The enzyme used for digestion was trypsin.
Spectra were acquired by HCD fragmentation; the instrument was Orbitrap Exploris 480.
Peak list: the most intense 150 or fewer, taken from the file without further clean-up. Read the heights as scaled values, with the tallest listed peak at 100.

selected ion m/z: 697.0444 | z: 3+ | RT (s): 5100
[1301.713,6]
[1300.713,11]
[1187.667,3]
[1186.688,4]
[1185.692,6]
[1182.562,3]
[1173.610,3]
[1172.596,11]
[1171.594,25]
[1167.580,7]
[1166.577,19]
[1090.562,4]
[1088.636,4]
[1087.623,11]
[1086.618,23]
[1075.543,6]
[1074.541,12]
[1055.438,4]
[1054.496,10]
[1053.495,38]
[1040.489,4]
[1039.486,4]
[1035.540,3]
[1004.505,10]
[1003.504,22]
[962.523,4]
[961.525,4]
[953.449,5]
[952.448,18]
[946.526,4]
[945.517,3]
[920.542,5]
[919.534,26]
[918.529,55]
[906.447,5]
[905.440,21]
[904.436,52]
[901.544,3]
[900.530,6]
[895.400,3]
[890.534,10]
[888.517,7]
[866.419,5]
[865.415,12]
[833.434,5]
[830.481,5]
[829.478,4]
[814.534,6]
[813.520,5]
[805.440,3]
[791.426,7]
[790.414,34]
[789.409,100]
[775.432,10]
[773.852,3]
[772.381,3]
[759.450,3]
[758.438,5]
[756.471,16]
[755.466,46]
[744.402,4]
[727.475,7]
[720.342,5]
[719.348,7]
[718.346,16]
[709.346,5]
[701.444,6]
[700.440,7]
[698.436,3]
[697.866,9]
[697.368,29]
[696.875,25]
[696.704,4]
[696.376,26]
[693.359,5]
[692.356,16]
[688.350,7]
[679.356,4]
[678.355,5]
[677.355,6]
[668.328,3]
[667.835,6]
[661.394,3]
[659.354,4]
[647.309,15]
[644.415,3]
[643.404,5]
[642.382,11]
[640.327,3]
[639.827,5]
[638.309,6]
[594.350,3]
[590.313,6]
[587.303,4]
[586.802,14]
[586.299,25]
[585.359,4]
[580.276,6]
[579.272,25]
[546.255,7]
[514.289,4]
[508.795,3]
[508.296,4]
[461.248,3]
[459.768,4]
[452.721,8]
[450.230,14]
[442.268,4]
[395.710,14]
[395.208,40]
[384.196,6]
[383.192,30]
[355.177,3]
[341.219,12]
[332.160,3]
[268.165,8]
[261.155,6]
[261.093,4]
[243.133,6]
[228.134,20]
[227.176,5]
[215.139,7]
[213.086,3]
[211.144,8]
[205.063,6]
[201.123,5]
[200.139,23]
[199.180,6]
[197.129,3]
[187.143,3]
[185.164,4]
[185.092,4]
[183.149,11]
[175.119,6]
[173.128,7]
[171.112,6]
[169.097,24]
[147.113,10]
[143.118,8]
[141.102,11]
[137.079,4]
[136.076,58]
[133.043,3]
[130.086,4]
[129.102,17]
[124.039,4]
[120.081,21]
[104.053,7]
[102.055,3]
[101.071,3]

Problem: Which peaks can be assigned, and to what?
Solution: y1 +R at 175.12, y4 +STS at 450.23, y5 +E at 579.27, y6 +L at 692.36, y7 +P at 789.41, y7(2+) at 395.21, y8 +D at 904.44, y8(2+) at 452.72, y9 +V at 1003.50, y10 +A at 1074.54, y11 +P at 1171.59, y11(2+) at 586.30, y12(2+) +Y at 667.84, b5 at 585.36, b6 +G at 642.38, b7 +I at 755.47, b8 +Y at 918.53, b8(2+) at 459.77, b9(2+) +P at 508.30, b10 +A at 1086.62, b11 +V at 1185.69, b12 +D at 1300.71, y7-NH3 at 772.38, a7 at 727.48, a8 at 890.53, int PA-CO at 141.10, int LG-CO at 143.12, int PA at 169.10, int LG at 171.11, int PL-CO at 183.15, int DP-CO at 185.09, int IT-CO at 187.14, int IT-H2O at 197.13, int PL at 211.14, int DP at 213.09, int IT at 215.14, int EL at 243.13, int PAV at 268.17, int YPA at 332.16, int PAVD at 383.19, immonium E at 102.06, immonium Y at 136.08, immonium Y+i at 137.08, int PAVD+i at 384.20, y7(2+)+i at 395.71, b9(2+)+i at 508.80, y5+i at 580.28, y11(2+)+i at 586.80, y11(2+)+2i at 587.30, y6+i at 693.36, b7+i at 756.47, y7+i at 790.41, y8+i at 905.44, y8+2i at 906.45, b8+i at 919.53, b8+2i at 920.54, y9+i at 1004.51, y10+i at 1075.54, b10+i at 1087.62, b10+2i at 1088.64, y11+i at 1172.60, b11+i at 1186.69, b12+i at 1301.71

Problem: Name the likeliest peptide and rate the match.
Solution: KITELGIYPAVDPLESTSR
Posterior probability: 99%
Apparently also in the isolation window: NLLTSFAGESQAR [z=2] - b2 at 228.13, b3 at 341.22, b4 at 442.27, y4 at 461.25, y6 at 647.31, y7 at 718.35, y8 at 865.42, y9 at 952.45, y10 at 1053.50, y11 at 1166.58